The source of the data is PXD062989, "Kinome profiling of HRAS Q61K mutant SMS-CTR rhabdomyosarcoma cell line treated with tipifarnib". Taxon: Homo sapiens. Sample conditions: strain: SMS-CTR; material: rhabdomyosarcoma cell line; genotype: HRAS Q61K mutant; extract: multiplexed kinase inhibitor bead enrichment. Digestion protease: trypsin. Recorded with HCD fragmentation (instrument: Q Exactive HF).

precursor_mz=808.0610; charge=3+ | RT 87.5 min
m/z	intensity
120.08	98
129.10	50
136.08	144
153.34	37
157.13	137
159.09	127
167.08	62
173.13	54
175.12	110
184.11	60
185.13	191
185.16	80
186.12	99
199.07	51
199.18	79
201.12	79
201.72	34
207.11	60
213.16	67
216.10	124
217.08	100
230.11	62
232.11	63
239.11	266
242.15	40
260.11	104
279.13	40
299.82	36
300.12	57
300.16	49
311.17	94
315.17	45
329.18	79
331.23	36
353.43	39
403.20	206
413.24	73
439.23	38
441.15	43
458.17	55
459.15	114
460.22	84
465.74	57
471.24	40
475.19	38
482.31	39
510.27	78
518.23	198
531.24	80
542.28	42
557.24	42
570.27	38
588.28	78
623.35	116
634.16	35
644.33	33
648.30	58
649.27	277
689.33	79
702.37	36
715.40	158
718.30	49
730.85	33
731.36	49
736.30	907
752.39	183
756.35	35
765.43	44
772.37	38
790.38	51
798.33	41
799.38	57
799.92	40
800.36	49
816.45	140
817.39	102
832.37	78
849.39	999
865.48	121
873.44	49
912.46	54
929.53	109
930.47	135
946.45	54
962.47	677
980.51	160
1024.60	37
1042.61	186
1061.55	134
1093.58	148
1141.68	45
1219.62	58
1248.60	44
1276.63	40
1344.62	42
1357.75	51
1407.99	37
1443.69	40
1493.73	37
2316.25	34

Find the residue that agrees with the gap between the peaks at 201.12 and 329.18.
The separation is 128.06, consistent with glutamine (Q) at residue mass 128.06.

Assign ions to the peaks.
173.13 a2, 175.12 y1, 185.16 internal VI-CO, 199.07 internal SE-H2O, 201.12 b2, 213.16 internal VI, 216.10 internal SQ, 217.08 internal SE, 230.11 internal QT, 232.11 internal QM-CO, 242.15 internal QI, 260.11 internal QM, 311.17 b3-H2O, 315.17 internal TNV, 329.18 b3, 403.20 y3, 460.22 b4, 518.23 y4, 570.27 b5-H2O, 588.28 b5, 649.27 y5, 689.33 b6, 718.30 y6-H2O, 736.30 y6, 799.38 b7-H2O, 800.36 b7-NH3, 817.39 b7, 849.39 y7, 912.46 b8-H2O, 930.47 b8, 962.47 y8, 1061.55 y9, 1276.63 y11, 1344.62 b12-NH3

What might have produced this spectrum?
* LSQMQTQISETNVILSMDNNR | 99%

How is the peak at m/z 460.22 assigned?
The peak at m/z 460.22 is b4: the first 4 residues (LSQM), charge 1+.

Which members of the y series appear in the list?
y1, y3, y4, y5, y6, y7, y8, y9 and y11.

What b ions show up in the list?
b2, b3, b4, b5, b6, b7 and b8.

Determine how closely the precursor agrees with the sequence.
From the calculated m/z, 808.0615, an error of -0.7 ppm follows.